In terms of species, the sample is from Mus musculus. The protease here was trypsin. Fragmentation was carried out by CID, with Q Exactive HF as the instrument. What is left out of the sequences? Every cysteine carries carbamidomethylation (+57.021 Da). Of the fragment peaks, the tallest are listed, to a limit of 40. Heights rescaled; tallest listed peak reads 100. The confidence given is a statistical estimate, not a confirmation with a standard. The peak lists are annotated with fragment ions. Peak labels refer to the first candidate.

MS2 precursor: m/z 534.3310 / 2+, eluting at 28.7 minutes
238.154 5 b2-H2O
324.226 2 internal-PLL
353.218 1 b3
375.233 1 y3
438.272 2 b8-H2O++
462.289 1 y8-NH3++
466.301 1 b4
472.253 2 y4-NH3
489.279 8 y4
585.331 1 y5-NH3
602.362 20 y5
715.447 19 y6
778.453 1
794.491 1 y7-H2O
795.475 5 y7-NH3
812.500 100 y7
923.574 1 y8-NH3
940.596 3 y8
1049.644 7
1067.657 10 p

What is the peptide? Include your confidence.
(fo)-VKPLLNSIR
Chance of being right: 90%
Competing matches: none found

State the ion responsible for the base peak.
The peak at m/z 812.500 comes from y7, that is, the last 7 residues (PLLNSIR), charge 1+.

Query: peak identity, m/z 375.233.
The peak at m/z 375.233 belongs to y3, i.e. the last 3 residues (SIR), charge 1+.

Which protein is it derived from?
Myosin-9 (Myh9, Q8VDD5), residues 834 to 842.

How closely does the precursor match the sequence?
Theoretical m/z = 534.3322, thus error = -2.3 ppm.